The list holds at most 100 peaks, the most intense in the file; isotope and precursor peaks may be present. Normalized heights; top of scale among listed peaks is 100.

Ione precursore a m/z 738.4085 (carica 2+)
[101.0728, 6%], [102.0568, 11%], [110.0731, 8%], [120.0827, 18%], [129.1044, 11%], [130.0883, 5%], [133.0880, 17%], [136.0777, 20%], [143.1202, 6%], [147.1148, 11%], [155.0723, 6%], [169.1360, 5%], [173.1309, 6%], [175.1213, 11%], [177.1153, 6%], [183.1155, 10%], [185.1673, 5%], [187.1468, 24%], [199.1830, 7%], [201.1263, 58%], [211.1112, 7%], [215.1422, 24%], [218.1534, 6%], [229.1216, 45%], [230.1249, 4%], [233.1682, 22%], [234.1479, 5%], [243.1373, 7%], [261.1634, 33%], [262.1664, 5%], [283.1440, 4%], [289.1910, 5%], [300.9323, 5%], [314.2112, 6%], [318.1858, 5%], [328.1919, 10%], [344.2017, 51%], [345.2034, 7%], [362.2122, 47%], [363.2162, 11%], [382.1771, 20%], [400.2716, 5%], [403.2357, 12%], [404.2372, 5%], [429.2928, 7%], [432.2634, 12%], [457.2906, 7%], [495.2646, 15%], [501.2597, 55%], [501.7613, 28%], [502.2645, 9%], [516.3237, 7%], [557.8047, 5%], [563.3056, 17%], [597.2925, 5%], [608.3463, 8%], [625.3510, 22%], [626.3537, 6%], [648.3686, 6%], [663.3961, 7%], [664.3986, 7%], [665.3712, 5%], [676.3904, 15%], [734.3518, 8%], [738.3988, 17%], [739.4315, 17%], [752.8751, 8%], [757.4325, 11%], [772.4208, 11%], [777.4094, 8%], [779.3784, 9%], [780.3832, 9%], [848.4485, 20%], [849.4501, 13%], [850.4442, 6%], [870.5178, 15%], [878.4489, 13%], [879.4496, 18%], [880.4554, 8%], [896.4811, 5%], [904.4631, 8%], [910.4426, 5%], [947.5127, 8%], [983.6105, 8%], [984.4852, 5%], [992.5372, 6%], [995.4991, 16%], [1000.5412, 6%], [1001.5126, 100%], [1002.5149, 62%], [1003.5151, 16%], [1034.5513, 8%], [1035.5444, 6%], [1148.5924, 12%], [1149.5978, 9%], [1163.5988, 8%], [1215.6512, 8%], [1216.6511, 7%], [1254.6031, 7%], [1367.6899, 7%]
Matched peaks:
* 175.12 = y1 +R
* 597.29 = y4 +QMY
* 734.35 = y5 +H
* 904.46 = y7 +GL
* 1001.51 = y8 +P
* 501.26 = y8^2+
* 557.80 = y9^2+ +I
* 1215.65 = y10 +T
* 261.16 = b2 +LF
* 362.21 = b3 +T
* 984.49 = y8-NH3
* 344.20 = b3-H2O
* 457.29 = b4-H2O
* 233.17 = a2
* 101.07 = imm. Q
* 110.07 = imm. H
* 120.08 = imm. F
* 136.08 = imm. Y
* 262.17 = b2 M+1
* 345.20 = b3-H2O M+1
* 363.22 = b3 M+1
* 501.76 = y8^2+ M+1
* 502.26 = y8^2+ M+2
* 1002.51 = y8 M+1
* 1003.52 = y8 M+2
* 1216.65 = y10 M+1
Hits: {"LFTIPGLHQMYR": 0.99}
Mods: none; Chemical formula: C69H106N18O16S; Monoisotopic mass: 1474.7755 Da; Share of listed intensity explained: 42%; Bonds covered: 7 of 11; Protein: Putative N-terminal domain scaffold protein Nfu/NifU (BTBSAS_140016, A0A1D2LA25); Protein positions: 46-57; Species: Brochothrix thermosphacta; Residues the ladder does not order: L1-F2, G6-L7, Q9-Y11
Probable second peptide in the scan: LGEHNIDVLEGNEQFINAAK [z=3] - y1 147.11, y2 218.15, y3 289.19, y4 403.24, y5 516.32, y6 663.40, b7 779.38, b8 878.45

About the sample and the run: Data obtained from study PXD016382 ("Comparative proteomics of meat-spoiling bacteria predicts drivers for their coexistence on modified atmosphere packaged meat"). The sample: material: bacterial cells; medium: meat simulation medium; time: exponential growth phase. Protein cleavage by trypsin. Measured on Q Exactive HF-X (HCD).